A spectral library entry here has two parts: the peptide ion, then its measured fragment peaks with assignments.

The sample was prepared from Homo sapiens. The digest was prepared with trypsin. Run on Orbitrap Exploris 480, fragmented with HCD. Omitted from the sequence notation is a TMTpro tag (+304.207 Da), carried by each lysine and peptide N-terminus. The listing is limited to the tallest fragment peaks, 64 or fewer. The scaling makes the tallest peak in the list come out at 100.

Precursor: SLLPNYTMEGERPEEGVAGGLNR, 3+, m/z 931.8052
110.072	15	?
112.051	8	?
112.087	17	imm R-NH3
115.087	12	?
120.081	8	?
136.076	34	imm Y
158.093	22	y1-NH3+
175.119	100	y1+
212.103	40	internal PN
230.170	30	?
233.181	13	?
246.156	26	?
250.119	9	?
255.109	10	?
272.136	25	y2-NH3+
289.163	10	y2+
305.215	36	tag ion
347.172	8	?
364.254	7	a1+
375.167	14	internal PNY
388.288	9	?
392.247	47	b1+
441.177	7	?
451.321	12	?
458.204	10	?
459.268	7	y4+
477.336	14	a2+
487.320	9	b2-H2O+
505.331	59	b2+
516.289	12	y5+
587.326	15	y6+
590.419	12	a3+
617.397	7	?
618.415	89	b3+
619.817	7	?
627.833	11	y12++
628.332	15	y12++ isotope
706.418	9	?
720.864	33	y14++
743.417	46	y8+
785.383	7	y15++
829.510	15	b5+
872.458	29	y9+
933.448	12	?
1080.494	11	?
1088.511	26	y20++
1089.010	50	y20++ isotope
1098.554	65	y11+
1136.550	7	?
1202.097	10	?
1245.608	7	?
1255.665	10	?
1308.135	9	?
1316.645	7	?
1317.144	24	?
1317.646	52	?
1332.139	8	?
1423.698	16	y14-NH3+
1553.735	8	?
2116.988	17	?
2158.996	10	y20-NH3+
2159.984	16	y20-NH3+ isotope
2385.377	8	?
2469.158	10	?
P(correct): 99%